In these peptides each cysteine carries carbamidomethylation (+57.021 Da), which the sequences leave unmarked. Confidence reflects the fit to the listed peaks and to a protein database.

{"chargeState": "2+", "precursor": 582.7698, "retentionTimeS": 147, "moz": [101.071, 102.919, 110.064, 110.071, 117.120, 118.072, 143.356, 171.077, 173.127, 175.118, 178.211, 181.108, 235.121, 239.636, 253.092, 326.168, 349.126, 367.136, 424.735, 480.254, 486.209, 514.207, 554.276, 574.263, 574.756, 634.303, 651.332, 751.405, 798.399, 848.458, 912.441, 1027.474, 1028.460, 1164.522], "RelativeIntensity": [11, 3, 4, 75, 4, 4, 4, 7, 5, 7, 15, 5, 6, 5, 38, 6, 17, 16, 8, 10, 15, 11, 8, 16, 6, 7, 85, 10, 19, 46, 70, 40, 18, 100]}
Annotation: 175.12 y1 +R, 554.28 y4 +HNQ, 651.33 y5 +P, 326.17 y5²⁺, 798.40 y6 +F, 912.44 y7 +N, 1027.47 y8 +D, 253.09 b2 +HD, 367.14 b3 +N, 514.21 b4 +F, 634.30 y5-NH3, 349.13 b3-H2O, 486.21 a4, 574.26 p-NH3²⁺, 1164.52 p, 101.07 imm. Q, 110.07 imm. H
Call: HDNFPHNQR (confidence 0.99)
Modifications: none; Elemental formula: C49H69N19O15; Theoretical neutral mass: 1163.5221 Da; Error: +2.6 ppm; Share of listed intensity explained: 77%; Backbone bonds with an ion: 6 of 8; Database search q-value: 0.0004; Neutral mass: 1163.525 Da; Residues the ladder does not order: H6-Q8

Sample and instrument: Digestion was done with trypsin. Measured on Orbitrap Fusion Lumos.